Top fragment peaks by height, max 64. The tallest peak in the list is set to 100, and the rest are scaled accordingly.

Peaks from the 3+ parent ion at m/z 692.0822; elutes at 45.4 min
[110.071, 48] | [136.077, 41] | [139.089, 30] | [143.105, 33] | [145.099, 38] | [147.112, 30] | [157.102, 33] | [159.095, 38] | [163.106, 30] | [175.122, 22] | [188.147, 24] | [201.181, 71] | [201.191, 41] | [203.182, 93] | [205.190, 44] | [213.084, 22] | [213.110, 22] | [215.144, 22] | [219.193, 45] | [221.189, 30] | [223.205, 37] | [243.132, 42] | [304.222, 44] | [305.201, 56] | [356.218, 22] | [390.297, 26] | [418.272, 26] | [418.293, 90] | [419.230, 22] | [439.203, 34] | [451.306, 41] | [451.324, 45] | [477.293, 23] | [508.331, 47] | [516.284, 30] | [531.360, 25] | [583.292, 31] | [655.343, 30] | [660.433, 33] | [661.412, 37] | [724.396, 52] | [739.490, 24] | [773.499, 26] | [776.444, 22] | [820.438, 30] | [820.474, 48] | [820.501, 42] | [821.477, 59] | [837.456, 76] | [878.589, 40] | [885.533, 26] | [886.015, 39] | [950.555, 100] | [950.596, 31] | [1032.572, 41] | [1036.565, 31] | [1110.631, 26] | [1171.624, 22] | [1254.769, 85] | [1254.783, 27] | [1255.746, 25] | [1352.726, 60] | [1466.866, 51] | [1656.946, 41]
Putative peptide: [+304.2054]-ILELLRPDPNTGK[+304.2054]
Match confidence: 99%
Chemical formula: C79[13C]14H160N24[15N]2O26 | Intensity explained: 23% | Cleavages seen: 8 of 12 | Precursor neutral mass: 2073.225 Da
Interpreted peaks: 418.293 (b1+), 1254.769 (b8+), 305.201 (y3++), 820.474 (y5+), 508.331 (y2+), 451.324 (y1+), 1032.572 (y7+), 1656.946 (y12+), 660.433 (b3+), 390.297 (a1+), 773.499 (b4+), 356.218 (LEL internal), 1171.624 (y8-NH3+)

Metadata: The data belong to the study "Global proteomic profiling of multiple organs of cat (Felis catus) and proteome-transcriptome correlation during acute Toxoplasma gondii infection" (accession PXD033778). Origin (species): Felis catus. Enzyme used for proteolysis: trypsin. Mass spectrometer used: TripleTOF 5600.